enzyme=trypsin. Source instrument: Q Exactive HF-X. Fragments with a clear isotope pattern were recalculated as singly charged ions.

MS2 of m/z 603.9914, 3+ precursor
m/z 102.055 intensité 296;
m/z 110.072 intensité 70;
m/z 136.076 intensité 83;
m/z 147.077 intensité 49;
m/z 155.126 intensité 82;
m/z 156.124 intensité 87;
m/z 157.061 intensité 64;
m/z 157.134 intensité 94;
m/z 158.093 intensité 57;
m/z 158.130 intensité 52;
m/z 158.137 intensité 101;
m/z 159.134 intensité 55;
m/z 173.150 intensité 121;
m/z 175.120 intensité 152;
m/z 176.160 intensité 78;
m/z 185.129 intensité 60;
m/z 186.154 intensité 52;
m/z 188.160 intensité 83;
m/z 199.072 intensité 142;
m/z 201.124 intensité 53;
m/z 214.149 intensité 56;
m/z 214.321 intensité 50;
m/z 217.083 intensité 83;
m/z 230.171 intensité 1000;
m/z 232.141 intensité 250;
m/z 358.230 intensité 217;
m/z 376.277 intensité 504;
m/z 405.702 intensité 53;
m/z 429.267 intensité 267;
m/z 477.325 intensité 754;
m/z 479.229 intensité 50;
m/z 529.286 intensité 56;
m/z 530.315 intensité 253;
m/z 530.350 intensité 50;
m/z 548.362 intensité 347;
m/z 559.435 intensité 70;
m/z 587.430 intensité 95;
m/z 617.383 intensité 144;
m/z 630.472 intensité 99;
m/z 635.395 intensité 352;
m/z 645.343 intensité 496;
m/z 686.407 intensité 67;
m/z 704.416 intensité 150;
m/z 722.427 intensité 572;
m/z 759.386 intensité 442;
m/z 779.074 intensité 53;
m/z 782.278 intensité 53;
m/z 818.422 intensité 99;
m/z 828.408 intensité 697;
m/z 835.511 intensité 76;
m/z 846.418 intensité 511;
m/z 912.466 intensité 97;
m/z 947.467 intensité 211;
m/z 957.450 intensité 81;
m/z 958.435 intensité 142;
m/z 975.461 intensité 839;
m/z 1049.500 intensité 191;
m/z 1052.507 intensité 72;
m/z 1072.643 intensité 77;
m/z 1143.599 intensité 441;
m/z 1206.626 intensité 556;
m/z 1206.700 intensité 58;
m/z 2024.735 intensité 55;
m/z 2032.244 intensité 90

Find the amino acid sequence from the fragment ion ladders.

The precursor ion (m/z 603.9914, charge 3+) has a neutral mass of 1808.952 Da.

Start at 19.018 (water plus a proton) and follow the y series from the C-terminus:
y1 376.277: +357.259 = K(+229.16)
y2 477.325: +101.048 = T
y3 548.362: +71.037 = A
y4 635.395: +87.033 = S
y5 722.427: +87.032 = S
y6 835.511: +113.084 = L/I
MH+ minus the last y ion: 974.45 = residues not identified by this step

The b series is read from the N-terminus and starts from a proton (1.007):
b1 358.230: +357.223 = Q with the terminal +229.16
b2 429.267: +71.037 = A
b3 530.315: +101.048 = T
b4 645.343: +115.028 = D
b5 759.386: +114.043 = N
b6 846.418: +87.032 = S
b7 975.461: +129.043 = E

[+229.1629]-QATDNSEISSATK[+229.1629] matches; calculated mass 1808.952 Da. The ladders do not distinguish L from I.

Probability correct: 0.99
Fragment annotation: 102.055 = imm(E), 199.072 = internal TD-H2O, 201.124 = internal IS, 217.083 = internal TD, 230.171 = intact tag, 358.230 = b1, 376.277 = y1, 429.267 = b2, 477.325 = y2, 530.315 = b3, 530.350 = y3-H2O, 548.362 = y3, 617.383 = y4-H2O, 635.395 = y4, 645.343 = b4, 704.416 = y5-H2O, 722.427 = y5, 759.386 = b5, 818.422 = a6, 828.408 = b6-H2O, 835.511 = y6, 846.418 = b6, 947.467 = a7, 957.450 = b7-H2O, 958.435 = b7-NH3, 975.461 = b7